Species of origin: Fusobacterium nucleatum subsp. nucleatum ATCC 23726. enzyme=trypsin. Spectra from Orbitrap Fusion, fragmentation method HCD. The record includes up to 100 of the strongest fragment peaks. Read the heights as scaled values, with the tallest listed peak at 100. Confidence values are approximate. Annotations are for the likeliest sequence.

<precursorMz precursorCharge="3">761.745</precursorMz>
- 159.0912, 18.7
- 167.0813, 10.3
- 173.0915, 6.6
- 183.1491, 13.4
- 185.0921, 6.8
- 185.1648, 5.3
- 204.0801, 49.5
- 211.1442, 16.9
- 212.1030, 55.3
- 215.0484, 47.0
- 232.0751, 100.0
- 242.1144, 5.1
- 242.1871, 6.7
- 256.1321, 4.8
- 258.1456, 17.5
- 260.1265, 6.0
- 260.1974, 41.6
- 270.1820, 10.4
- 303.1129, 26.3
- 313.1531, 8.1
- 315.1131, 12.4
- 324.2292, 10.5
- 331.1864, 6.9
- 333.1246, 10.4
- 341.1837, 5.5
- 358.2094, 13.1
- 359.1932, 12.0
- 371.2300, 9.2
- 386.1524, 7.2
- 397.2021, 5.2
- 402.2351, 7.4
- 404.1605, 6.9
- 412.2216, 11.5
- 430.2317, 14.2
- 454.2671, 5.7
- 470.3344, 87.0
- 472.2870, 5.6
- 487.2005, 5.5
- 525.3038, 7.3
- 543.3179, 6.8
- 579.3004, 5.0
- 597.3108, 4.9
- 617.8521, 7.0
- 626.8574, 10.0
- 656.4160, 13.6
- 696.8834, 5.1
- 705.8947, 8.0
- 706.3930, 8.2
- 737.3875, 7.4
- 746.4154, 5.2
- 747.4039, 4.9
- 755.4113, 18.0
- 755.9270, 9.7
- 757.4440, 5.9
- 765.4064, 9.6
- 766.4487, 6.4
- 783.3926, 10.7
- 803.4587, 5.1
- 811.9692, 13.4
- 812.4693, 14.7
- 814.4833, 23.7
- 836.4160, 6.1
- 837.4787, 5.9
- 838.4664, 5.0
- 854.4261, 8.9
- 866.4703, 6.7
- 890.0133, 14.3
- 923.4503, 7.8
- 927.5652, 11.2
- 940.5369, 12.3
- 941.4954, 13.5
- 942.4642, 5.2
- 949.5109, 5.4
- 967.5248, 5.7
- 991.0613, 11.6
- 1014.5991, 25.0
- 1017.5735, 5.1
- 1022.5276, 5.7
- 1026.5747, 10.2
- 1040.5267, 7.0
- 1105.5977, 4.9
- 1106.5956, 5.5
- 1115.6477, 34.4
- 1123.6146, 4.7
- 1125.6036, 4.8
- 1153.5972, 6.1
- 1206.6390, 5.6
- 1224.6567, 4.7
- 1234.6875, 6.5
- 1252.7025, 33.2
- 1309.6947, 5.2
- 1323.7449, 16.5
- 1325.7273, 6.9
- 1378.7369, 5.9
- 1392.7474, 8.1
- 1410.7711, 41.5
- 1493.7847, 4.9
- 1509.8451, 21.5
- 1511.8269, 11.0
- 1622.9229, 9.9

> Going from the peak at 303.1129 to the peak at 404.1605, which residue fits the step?
The step is 101.0476; threonine (T) has residue mass 101.0477 and matches it.

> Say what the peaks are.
{"immonium W": 159.09, "int(AT)": 173.09, "int(PI-CO)": 183.15, "a2": 204.08, "int(PI)": 211.14, "b2": 232.08, "int(TTG-H2O)": 242.11, "y2-H2O": 242.19, "int(TGV)": 258.15, "int(TTG)": 260.13, "y2": 260.20, "int(GVI)": 270.18, "b3": 303.11, "int(C(cam)AT-H2O)": 315.11, "int(PIL)": 324.23, "int(C(cam)AT)": 333.12, "int(TTGV)": 359.19, "int(TGVI)": 371.23, "b4-H2O": 386.15, "b4": 404.16, "y4": 470.33, "b5-H2O": 487.20, "y11-H2O^2": 617.85, "y11^2": 626.86, "y5": 656.42, "y13-H2O^2": 696.88, "y13^2": 705.89, "y13^2 isotope": 706.39, "y14-H2O^2": 746.42, "y15-NH3^2": 803.46, "y15^2": 811.97, "y15^2 isotope": 812.47, "y7": 814.48, "y17^2": 890.01, "y8": 927.57, "y18^2": 940.54, "b10-H2O": 942.46, "y19^2": 991.06, "y9": 1014.60, "y20-H2O^2": 1017.57, "y20^2": 1026.57, "y21^2": 1106.60, "y10": 1115.65, "y11-H2O": 1234.69, "y11": 1252.70, "y12": 1323.74, "y13": 1410.77, "y14": 1509.85, "y15": 1622.92}

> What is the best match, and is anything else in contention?
AC(cam)ATTGVIVSAHTSLGTWPILK, almost certain, 99%

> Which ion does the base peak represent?
The identity of the m/z 232.0751 peak is b2: the first 2 residues (AC), charge 1+.

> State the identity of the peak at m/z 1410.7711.
m/z 1410.7711 is identified as y13, representing the last 13 residues (SAHTSLGTWPILK), charge 1+.

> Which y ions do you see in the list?
y2, y4, y5, y7, y8, y9, y10, y11, y12, y13, y14, y15, y17, y18, y19, y20 and y21.

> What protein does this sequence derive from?
Acyl-CoA dehydrogenase, C-terminal domain protein (bcd2, D5RDU9), residues 79 to 100.